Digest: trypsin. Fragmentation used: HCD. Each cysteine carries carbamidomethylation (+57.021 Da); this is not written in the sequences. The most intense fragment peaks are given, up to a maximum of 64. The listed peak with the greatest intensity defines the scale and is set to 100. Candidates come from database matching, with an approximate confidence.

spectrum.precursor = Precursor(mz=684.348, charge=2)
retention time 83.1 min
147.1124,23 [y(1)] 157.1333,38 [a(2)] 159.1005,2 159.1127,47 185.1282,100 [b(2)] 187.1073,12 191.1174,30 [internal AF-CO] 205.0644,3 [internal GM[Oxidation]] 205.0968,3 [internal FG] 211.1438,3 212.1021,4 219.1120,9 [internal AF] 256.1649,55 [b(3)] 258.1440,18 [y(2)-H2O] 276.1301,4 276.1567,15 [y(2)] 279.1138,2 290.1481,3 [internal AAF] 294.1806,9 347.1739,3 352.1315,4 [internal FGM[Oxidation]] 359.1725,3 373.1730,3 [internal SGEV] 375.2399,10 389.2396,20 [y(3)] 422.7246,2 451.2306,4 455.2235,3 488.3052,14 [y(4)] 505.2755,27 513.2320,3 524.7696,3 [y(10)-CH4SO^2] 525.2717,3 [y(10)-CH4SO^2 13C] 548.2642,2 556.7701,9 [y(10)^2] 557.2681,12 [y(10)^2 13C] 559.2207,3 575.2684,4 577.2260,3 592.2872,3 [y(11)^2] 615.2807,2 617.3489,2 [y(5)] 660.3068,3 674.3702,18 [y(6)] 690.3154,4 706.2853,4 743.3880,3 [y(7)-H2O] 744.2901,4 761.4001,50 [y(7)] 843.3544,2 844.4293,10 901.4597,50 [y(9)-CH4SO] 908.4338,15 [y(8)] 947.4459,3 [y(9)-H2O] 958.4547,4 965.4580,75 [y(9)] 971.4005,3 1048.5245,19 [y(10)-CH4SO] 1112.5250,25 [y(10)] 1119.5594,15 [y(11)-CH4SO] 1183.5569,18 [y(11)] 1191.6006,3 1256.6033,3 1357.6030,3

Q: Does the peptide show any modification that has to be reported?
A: Yes. Modification entry: oxidation on M6.

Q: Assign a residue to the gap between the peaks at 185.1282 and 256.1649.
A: The spacing comes out at 71.0367. That corresponds to alanine (A), residue mass 71.0371.

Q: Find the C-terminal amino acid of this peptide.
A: Lysine [K].

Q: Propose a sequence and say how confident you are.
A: LAAFGM[Oxidation]SGEVIEK
Chance of being right: 99%